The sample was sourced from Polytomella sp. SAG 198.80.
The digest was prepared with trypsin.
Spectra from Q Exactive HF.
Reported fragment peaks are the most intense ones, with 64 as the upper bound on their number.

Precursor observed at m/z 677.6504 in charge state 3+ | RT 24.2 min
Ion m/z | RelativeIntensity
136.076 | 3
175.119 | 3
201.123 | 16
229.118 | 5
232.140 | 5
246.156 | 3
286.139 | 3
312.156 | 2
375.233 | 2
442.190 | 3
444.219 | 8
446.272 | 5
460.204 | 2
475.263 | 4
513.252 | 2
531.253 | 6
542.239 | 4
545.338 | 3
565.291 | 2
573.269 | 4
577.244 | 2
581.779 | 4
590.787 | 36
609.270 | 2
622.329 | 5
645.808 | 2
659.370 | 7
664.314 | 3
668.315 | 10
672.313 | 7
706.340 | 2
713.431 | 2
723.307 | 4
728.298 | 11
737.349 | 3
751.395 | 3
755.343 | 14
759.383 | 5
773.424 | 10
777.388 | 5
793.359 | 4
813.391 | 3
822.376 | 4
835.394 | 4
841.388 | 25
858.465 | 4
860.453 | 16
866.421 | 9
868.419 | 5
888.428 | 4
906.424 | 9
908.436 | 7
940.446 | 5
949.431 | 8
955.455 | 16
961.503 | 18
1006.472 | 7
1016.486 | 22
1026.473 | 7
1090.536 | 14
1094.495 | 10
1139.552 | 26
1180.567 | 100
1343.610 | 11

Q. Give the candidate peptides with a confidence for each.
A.
1. DLGSSDLYPQSLSHSPN(+0.98)GR (prob. 95%)

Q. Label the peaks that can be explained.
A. 136.076 imm. Y, 175.119 y1, 201.123 a2, 229.118 b2, 232.140 y2, 286.139 b3, 442.190 b5-H2O, 444.219 y4, 460.204 b5, 531.253 y5, 581.779 y11-H2O 2+, 590.787 y11 2+, 668.315 y6, 672.313 y12 2+, 755.343 y7, 868.419 y8, 955.455 y9, 1180.567 y11, 1343.610 y12

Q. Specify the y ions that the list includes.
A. y1, y2, y4, y5, y6, y7, y8, y9, y11 and y12.

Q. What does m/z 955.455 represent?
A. The peak at m/z 955.455 comes from y9, that is, the last 9 residues (SLSHSPNGR), charge 1+.

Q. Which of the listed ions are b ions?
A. b2, b3 and b5.